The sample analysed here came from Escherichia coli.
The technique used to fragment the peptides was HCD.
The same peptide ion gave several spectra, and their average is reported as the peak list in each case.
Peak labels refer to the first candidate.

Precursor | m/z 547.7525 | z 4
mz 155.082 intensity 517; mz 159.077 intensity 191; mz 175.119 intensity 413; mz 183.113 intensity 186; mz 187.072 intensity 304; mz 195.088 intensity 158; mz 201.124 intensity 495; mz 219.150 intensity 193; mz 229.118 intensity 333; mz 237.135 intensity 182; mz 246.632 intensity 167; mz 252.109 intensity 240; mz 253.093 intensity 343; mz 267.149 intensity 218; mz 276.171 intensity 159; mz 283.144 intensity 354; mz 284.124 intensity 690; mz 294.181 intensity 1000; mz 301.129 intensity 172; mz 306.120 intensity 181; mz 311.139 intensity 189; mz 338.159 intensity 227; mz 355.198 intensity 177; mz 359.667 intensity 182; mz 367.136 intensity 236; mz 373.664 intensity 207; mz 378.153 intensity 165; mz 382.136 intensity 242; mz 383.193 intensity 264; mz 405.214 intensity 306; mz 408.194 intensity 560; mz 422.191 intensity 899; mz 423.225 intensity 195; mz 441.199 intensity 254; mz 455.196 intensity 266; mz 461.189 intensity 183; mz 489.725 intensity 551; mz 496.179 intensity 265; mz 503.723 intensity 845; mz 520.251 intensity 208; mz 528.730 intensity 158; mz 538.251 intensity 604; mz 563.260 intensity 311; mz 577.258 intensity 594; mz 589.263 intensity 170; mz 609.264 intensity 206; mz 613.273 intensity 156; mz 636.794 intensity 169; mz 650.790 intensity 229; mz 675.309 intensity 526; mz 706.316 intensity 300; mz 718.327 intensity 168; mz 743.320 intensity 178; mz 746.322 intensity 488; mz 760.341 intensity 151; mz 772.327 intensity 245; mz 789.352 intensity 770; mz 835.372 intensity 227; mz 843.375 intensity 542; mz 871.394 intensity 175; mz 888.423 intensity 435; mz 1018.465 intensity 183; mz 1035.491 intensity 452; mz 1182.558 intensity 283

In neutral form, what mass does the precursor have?
That works out to 2186.981 Da: (m/z − 1.00728) × 4.

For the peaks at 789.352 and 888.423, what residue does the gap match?
The spacing of 99.071 matches valine (V), whose residue mass is 99.068.

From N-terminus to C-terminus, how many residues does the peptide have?
18 residues in total.

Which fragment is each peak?
294.181 = y2 +FK | 423.225 = y3 +E | 538.251 = y4 +D | 675.309 = y5 +H | 338.159 = y5++ | 789.352 = y6 +N | 888.423 = y7 +V | 1035.491 = y8 +F | 1182.558 = y9 +F | 155.082 = b2 +PG | 284.124 = b3 +E | 383.193 = b4 +V | 520.251 = b5 +H | 706.316 = b7 +GE | 843.375 = b8 +H | 422.191 = b8++ | 503.723 = b9++ +Y | 650.790 = b11++ +FF | 589.263 = b15+++ | 276.171 = y2-H2O | 405.214 = y3-H2O | 772.327 = y6-NH3 | 871.394 = y7-NH3 | 1018.465 = y8-NH3 | 355.198 = a4 | 159.077 = internal-GE-CO | 187.072 = internal-GE | 195.088 = internal-HG | 201.124 = internal-EV-CO | 229.118 = internal-EV | 237.135 = internal-VH | 252.109 = internal-NH | 253.093 = internal-HD | 283.144 = internal-YF-CO | 301.129 = internal-HY | 311.139 = internal-YF | 367.136 = internal-NHD | 382.136 = internal-HDE | 461.189 = internal-HGEH | 496.179 = internal-NHDE

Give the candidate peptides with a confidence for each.
PGEVHGEHYFFVNHDEFK
How sure: 99%